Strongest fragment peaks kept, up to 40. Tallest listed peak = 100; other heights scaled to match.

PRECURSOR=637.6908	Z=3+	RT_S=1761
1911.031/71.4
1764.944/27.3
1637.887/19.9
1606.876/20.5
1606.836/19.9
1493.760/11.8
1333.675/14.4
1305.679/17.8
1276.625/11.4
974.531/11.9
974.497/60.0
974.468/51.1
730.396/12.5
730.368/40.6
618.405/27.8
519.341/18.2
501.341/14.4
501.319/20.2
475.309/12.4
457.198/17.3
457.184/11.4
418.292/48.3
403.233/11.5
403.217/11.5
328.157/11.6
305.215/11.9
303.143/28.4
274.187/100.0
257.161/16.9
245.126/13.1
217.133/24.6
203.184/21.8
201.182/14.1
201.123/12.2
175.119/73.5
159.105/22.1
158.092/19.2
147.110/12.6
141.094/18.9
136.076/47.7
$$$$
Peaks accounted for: 175.119: y_1 | 274.187: y_2 | 403.233: y_3 | 730.368: y_6 | 974.497: y_8 | 1493.760: y_12 | 418.292: b_1 | 519.341: b_2 | 618.405: b_3 | 1637.887: b_11 | 158.092: y_1-NH3 | 257.161: y_2-NH3 | 1276.625: y_10-NH3 | 501.341: b_2-H2O | 1911.031: p | 201.123: TV internal | 217.133: PF-CO internal | 245.126: PF internal | 457.184: PTEE internal | 136.076: Imm-Y | 305.215: intact tag
Putative peptide: [+304.2054]-LTVYRPFPTEEVR
Certainty: very strong
Close rivals: none close
Formula: C81[13C]7H139N22[15N]O24 | Calculated mass: 1910.0569 Da | Mass error: -3.3 ppm | Explained intensity: 65% | Bonds covered: 8 of 12 | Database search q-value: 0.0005 | Protein: Pyruvate synthase subunit PorA (porA, A0A097QRN7) | Protein's organism: Thermococcus eurythermalis | Measured neutral mass: 1910.051 Da | Order not shown by the fragments: Y4-R5, P6-F7, P8-E10

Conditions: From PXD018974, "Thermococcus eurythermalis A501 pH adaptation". The sample material stems from Thermococcus eurythermalis. Experimental condition: strain: A501; material: cells; medium: Thermococcales rich medium; time: mid-exponential phase; mixed conditions: pH 4, pH 7 (control), pH 9; genome: CP008887-CP008888. The proteins had been digested by trypsin. The spectra were recorded on TripleTOF 5600.